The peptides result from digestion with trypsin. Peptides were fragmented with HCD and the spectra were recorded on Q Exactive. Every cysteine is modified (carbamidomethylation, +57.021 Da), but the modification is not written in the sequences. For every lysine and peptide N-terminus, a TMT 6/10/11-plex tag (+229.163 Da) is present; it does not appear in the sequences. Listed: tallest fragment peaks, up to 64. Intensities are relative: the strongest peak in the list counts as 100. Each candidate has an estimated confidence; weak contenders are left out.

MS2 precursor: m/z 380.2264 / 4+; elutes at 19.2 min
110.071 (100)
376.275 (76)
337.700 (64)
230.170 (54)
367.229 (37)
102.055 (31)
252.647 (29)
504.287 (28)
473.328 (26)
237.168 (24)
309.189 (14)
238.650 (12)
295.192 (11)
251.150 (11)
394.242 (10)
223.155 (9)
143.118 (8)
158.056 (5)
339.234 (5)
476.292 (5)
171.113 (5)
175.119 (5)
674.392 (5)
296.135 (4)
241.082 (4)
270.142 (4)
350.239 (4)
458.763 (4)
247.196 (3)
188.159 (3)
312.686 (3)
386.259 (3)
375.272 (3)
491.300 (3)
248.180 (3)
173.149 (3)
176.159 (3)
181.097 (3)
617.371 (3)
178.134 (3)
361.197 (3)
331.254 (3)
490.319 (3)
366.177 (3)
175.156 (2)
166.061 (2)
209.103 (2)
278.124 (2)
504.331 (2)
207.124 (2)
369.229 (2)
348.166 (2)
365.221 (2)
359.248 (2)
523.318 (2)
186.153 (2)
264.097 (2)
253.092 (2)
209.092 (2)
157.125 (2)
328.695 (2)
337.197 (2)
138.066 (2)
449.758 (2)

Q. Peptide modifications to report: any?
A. No, none.

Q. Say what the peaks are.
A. y1+ +K 376.275 | y2+ +P 473.328 | y2++ 237.168 | b1+ +H 367.229 | b2+ +H 504.287 | b2++ 252.647 | b3+ +L 617.371 | b3++ 309.189 | b4+ +G 674.392 | b4++ 337.700 | b5++ +L 394.242 | b6++ +E 458.763 | y1-NH3+ 359.248 | b4-H2O++ 328.695 | b6-H2O++ 449.758 | a1+ 339.234 | a2+ 476.292 | internal-LG-CO 143.118 | internal-LG 171.113 | internal-HL-CO 223.155 | internal-HL 251.150 | immonium E 102.055 | immonium H 110.071 | tag ion 230.170

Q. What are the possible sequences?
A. HHLGLEEPK 99%

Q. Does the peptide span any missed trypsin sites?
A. Missed sites: 0.

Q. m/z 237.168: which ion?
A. m/z 237.168, ion y2++, the last 2 residues (PK), charge 2+.